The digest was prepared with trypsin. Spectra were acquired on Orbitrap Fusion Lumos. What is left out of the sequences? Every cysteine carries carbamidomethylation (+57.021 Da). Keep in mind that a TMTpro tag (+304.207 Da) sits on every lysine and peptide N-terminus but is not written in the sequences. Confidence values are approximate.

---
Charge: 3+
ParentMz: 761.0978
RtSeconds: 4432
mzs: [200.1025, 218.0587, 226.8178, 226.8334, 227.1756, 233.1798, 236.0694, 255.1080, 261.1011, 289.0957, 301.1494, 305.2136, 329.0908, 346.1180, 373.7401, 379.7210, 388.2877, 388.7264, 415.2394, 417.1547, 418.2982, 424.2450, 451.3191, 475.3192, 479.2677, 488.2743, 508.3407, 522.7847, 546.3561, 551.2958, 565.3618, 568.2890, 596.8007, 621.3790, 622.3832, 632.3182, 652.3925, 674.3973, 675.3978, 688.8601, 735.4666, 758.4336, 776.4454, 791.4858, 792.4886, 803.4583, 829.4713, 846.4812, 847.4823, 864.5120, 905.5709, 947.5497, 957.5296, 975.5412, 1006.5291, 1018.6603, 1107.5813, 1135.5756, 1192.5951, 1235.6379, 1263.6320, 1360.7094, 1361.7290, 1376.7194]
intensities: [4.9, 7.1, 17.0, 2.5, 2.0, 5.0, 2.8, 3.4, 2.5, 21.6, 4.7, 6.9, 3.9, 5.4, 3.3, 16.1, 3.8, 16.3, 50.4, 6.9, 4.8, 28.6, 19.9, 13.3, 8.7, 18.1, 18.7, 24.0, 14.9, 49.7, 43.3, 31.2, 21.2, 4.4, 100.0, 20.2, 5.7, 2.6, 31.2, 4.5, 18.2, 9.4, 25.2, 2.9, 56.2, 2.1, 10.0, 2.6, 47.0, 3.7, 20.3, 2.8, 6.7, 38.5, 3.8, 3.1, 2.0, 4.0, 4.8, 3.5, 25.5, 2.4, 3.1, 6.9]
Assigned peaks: 451.32 [y1 +K], 508.34 [y2 +G], 565.36 [y3 +G], 622.38 [y4 +G], 735.47 [y5 +I], 792.49 [y6 +G], 905.57 [y7 +L], 1018.66 [y8 +I], 475.32 [b2 +GI], 546.36 [b3 +A], 675.40 [b4 +E], 776.45 [b5 +T], 847.48 [b6 +A], 975.54 [b7 +Q], 1135.58 [b8 +C], 1192.60 [b9 +G], 1263.63 [b10 +A], 1376.72 [b11 +I], 758.43 [b5-H2O], 829.47 [b6-H2O], 957.53 [b7-H2O], 947.55 [a7], 1107.58 [a8], 1235.64 [a10], 200.10 [int. AQ], 218.06 [int. CG], 227.18 [int. IL], 261.10 [int. QC-CO], 289.10 [int. QC], 301.15 [int. TAQ], 346.12 [int. QCG], 417.15 [int. AQCG], 305.21 [whole tag]
Proposed sequence: GIAETAQCGAILGIGGGK - 99%
Elemental formula: C86[13C]14H171N23[15N]4O30S
Explained intensity: 61%
Cleavages seen: 16 of 17
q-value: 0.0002
Measured neutral mass: 2280.272 Da
Residues the ladder does not order: G1-I2